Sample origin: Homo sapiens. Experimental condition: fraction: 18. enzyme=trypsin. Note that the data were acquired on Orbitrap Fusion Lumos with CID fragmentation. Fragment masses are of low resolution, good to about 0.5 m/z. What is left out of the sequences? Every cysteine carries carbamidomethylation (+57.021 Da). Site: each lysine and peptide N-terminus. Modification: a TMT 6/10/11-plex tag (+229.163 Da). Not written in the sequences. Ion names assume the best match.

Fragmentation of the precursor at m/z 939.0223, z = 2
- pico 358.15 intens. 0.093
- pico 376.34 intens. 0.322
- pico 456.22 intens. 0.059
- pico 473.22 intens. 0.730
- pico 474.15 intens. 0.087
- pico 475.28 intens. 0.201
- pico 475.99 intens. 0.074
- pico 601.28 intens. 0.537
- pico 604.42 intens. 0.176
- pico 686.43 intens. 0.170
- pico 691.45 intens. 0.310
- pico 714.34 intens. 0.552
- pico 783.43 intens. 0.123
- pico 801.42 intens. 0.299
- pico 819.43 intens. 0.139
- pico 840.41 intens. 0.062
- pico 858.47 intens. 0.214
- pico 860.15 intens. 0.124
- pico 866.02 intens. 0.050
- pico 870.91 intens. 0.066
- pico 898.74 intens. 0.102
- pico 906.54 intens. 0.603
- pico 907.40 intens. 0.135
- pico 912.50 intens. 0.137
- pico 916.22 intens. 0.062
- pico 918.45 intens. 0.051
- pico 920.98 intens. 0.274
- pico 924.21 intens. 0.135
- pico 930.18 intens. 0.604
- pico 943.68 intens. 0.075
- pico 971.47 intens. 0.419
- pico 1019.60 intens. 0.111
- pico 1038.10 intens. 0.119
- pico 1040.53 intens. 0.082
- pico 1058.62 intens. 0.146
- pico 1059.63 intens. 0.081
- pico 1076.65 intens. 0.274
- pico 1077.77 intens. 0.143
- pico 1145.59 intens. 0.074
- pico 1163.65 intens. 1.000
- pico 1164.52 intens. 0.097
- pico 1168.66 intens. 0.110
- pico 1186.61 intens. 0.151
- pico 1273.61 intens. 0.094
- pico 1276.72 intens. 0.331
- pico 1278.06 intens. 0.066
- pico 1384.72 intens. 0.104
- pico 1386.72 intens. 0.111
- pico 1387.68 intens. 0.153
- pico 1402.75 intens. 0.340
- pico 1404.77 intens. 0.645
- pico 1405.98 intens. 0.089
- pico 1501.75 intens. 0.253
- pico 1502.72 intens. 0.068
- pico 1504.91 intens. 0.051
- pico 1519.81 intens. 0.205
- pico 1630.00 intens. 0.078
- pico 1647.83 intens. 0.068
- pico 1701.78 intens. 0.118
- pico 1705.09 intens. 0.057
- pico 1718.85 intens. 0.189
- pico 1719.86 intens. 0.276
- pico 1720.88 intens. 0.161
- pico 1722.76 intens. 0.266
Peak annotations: 358.15 (b1), 376.34 (y1), 456.22 (b2-NH3), 473.22 (b2), 474.15 (b2 13C), 475.28 (y2), 601.28 (b3), 604.42 (y3), 686.43 (a4), 691.45 (y4), 714.34 (b4), 783.43 (b5-H2O), 801.42 (b5), 819.43 (y5), 840.41 (b6-H2O), 858.47 (b6), 906.54 (y6), 907.40 (y6 13C), 930.18 (p-H2O^2), 943.68 (a7), 971.47 (b7), 1019.60 (y7), 1040.53 (b8-H2O), 1058.62 (b8 or y8-H2O), 1076.65 (y8), 1077.77 (y8 13C), 1145.59 (y9-H2O), 1163.65 (y9), 1164.52 (y9 13C), 1168.66 (b9-H2O), 1186.61 (b9), 1273.61 (b10), 1276.72 (y10), 1384.72 (b11-H2O), 1386.72 (y11-H2O), 1387.68 (y11-NH3), 1402.75 (b11), 1404.77 (y11), 1501.75 (b12), 1519.81 (y12)
Call: QDQISGLSQSEVK
Conf.: 99%
PTMs: only the fixed ones | Chemical formula: C74[13C]8H139N19[15N]2O28 | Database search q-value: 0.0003 | Taxon: Homo sapiens | Precursor neutral mass: 1876.030 Da